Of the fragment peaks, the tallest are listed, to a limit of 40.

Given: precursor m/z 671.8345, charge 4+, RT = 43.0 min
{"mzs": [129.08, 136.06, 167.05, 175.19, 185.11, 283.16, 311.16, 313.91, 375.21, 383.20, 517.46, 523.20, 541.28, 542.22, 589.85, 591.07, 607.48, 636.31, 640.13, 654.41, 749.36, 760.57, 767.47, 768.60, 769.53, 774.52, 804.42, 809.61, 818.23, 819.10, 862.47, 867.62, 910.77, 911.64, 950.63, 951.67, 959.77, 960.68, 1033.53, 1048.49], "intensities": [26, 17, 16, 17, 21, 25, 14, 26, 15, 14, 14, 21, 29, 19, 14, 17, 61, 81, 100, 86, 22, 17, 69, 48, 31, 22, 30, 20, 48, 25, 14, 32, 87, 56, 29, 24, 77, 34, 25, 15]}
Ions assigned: 1048.49 -> y9, 774.52 -> y14^2, 818.23 -> y15^2, 867.62 -> y16^2, 959.77 -> y18^2, 383.20 -> b4, 541.28 -> b6, 654.41 -> b7, 767.47 -> b8, 804.42 -> b23^3, 129.08 -> y1-18, 523.20 -> b6-18, 636.31 -> b7-18, 749.36 -> b8-18, 640.13 -> y18^3 or y12-98^2, 910.77 -> y18-98^2 or y17^2, 950.63 -> y9-98 or y18-18^2
Top hit: SAHSASLIPSVSNGSLKFQS[Phospho]PPHAGK
How sure: 75%
Alternatives: something unlisted (prob. 25%)
Neutral mass: 2683.309 Da

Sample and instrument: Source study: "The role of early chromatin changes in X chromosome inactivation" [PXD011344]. Sampled organism(s): Mus musculus. The sample: strain: TX1072 female embryonic stem cell line or derived clone; material: embryonic stem cell nuclear extract; extract: anti-FLAG immunoprecipitation, on-bead digest. The protease here was trypsin. Tandem mass spectra were obtained on Orbitrap Fusion by means of HCD fragmentation. Fragment masses are of low resolution, good to about 0.5 m/z.